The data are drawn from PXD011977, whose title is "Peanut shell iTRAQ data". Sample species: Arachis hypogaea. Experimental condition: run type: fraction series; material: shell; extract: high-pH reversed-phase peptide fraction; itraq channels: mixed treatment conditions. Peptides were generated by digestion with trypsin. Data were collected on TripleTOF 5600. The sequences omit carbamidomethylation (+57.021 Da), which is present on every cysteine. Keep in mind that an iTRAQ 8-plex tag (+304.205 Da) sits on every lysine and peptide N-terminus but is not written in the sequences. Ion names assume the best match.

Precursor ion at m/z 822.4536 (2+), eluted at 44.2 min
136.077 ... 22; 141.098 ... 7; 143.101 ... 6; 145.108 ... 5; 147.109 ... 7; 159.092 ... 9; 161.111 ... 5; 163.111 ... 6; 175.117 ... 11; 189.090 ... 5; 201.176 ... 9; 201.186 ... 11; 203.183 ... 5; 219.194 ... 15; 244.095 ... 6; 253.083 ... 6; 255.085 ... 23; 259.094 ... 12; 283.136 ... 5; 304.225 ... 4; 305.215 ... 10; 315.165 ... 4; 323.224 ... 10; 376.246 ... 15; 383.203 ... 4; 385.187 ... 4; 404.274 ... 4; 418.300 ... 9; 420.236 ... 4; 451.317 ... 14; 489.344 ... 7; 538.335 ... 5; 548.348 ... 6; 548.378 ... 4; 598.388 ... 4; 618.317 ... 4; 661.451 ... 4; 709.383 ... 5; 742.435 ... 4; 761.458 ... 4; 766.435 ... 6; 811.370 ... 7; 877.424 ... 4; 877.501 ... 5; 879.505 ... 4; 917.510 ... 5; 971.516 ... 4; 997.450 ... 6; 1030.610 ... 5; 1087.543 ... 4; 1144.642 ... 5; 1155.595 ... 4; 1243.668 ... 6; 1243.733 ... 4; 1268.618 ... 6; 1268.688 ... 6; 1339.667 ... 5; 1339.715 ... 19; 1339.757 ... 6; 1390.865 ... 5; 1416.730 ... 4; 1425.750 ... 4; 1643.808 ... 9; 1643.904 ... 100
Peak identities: y1 +R 175.117 | y5 618.317 | y6²⁺ +F 383.203 | y9 +NYL 1155.595 | y10 +I 1268.688 | b1 +A 376.246 | b2 +I 489.344 | b4 +NY 766.435 | precursor 1643.904 | imm. Y 136.077 | intact tag 305.215
Candidate sequences:
  AINYLFTNIDR (prob. 0.90)
Mods: only the fixed ones
Chemical formula: C68[13C]7H118N19[15N]O21
Precursor error: -3.6 ppm
Cleavages seen: 6 of 10
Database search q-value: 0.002
Neutral mass: 1642.893 Da